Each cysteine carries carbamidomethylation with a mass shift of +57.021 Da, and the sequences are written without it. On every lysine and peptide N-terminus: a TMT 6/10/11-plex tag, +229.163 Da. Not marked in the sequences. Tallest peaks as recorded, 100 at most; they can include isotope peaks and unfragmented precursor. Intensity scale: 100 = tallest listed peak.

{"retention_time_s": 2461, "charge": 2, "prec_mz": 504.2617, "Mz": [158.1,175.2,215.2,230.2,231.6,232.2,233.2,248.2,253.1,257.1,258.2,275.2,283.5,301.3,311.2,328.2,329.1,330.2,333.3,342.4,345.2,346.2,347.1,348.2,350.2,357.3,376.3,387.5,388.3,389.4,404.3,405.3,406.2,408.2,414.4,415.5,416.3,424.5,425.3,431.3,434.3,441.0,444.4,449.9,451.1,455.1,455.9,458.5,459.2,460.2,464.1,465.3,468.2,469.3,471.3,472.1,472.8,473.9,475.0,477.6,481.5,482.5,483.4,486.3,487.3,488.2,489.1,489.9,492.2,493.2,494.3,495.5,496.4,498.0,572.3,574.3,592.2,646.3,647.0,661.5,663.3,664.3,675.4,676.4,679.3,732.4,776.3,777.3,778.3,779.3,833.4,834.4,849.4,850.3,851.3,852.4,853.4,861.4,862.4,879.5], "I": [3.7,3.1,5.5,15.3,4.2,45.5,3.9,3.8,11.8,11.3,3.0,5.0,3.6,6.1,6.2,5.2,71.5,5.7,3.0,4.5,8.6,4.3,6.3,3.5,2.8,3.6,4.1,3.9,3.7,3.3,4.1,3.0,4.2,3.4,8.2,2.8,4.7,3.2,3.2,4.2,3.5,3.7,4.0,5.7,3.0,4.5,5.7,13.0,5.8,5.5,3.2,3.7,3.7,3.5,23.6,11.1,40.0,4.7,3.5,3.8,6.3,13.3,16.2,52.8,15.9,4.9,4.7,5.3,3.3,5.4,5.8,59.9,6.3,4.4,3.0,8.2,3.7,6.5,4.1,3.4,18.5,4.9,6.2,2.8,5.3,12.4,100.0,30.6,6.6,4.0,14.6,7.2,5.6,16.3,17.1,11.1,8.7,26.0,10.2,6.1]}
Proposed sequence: VSNMDGR
Conf.: 80%
Measured neutral mass: 1006.509 Da
Identified fragments: y1 = 175.2, y2 = 232.2, a1 = 301.3, b1 = 329.1, y3 = 347.1, b2 = 416.3, precursor-H2O^2+ = 495.5, y5 = 592.2, y6 = 679.3, b5 = 776.3, b5 M+1 = 777.3, b6 = 833.4, b6 M+1 = 834.4

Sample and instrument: The analysed material came from Homo sapiens. Conditions of this sample: strain: OCI-AML3; material: cells. The digestion used trypsin. The spectra were recorded with CID fragmentation. The fragment scans are low resolution (about ±0.5 m/z).